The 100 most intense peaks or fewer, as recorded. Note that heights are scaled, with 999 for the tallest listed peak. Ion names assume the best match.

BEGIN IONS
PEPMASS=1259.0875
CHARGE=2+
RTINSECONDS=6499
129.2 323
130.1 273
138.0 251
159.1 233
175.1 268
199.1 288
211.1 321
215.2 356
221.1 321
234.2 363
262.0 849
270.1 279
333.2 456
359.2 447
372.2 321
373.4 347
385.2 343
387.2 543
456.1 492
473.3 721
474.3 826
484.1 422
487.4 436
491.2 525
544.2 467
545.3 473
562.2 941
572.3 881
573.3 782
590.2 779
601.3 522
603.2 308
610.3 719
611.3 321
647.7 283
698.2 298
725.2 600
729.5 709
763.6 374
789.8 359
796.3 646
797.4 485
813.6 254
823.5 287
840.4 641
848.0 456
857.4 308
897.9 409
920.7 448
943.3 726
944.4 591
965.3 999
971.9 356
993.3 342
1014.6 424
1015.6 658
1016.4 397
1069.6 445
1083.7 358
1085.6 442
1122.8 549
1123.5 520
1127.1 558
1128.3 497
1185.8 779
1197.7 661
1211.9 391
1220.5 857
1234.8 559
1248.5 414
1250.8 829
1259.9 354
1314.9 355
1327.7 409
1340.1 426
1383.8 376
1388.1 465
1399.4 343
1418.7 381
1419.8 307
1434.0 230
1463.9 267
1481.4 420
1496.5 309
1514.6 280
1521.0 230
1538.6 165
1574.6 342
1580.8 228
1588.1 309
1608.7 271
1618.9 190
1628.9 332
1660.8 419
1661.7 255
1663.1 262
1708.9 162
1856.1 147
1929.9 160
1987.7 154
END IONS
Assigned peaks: y1 (175.1), a2 (234.2), b2 (262.0), b3 (333.2), b5 (491.2), b6 (590.2), y5 (610.3), y5 iso1 (611.3), y6 (725.2), y7 (796.3), b9-NH3 (840.4), b9 (857.4), y8 (943.3), y12 (1327.7), b16 (1574.6), y15 (1660.8), y15 iso1 (1661.7)
Best match: NFATGVPAVSMDELAAFADSYGQR, probability 99%
Precursor error: -1.5 ppm | From protein: Immunoglobulin-like domain-containing receptor 2 (Ildr2, B5TVM2) | Residues: 431-454 | Organism: Mus musculus | Neutral mass: 2516.160 Da | Order not shown by the fragments: N1-F2, T4-G5, P7-V9, S10-D12, E13-A16, S20-Q23

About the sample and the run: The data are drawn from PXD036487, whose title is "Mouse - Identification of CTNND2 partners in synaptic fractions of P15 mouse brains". Material from Mus musculus was analysed. Recorded for this sample: strain: Swiss; material: brain synaptic membrane fraction; time: postnatal day 15. Proteolytic enzyme: trypsin. Run on Orbitrap Fusion, fragmented with HCD. Low-resolution MS/MS; allow 0.5 m/z on fragment masses.